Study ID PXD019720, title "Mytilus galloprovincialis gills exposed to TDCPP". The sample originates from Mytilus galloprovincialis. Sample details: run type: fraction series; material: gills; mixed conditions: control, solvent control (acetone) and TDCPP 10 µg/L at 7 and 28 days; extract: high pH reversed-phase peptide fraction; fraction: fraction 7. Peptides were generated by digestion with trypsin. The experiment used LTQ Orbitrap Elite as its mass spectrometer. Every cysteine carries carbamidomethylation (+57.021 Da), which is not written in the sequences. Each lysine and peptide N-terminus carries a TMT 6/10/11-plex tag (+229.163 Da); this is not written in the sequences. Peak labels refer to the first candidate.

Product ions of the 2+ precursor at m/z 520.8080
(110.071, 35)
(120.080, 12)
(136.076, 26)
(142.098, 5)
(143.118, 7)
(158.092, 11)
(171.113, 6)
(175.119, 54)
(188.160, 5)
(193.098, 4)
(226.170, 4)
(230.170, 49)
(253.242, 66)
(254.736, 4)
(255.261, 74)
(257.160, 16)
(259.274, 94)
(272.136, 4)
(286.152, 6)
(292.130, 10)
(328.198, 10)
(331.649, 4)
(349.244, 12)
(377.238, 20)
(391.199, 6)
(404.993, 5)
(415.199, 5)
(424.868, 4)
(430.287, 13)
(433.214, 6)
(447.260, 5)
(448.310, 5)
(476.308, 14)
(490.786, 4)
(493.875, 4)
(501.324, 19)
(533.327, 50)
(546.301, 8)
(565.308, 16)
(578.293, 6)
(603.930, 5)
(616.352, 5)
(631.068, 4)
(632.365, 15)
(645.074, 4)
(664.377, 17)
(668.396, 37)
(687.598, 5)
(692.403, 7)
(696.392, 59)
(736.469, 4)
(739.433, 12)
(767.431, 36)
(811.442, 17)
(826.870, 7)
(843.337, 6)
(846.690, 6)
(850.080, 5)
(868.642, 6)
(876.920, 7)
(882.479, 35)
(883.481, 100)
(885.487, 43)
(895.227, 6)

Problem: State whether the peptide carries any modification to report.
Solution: No, nothing to report.

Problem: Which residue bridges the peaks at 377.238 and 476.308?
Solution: That is a gap of 99.070, so it matches valine (V) (residue mass 99.068).

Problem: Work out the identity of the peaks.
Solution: 175.119 = y1, 565.308 = y5, 664.377 = y6, 377.238 = b1, 476.308 = b2, 533.327 = b3, 696.392 = b4, 767.431 = b5, 158.092 = y1-NH3, 257.160 = y2-NH3, 328.198 = y3-NH3, 349.244 = a1, 448.310 = a2, 668.396 = a4, 739.433 = a5, 292.130 = int(GYA), 391.199 = int(VGYA), 120.080 = immonium F, 136.076 = immonium Y, 230.170 = cleaved tag

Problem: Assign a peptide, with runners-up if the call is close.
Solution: FVGYAVR - almost certain

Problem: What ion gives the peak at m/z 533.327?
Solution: What appears at m/z 533.327 is b3, namely the first 3 residues (FVG), charge 1+.

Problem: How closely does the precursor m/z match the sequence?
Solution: Calc. m/z 520.8082, error -0.3 ppm.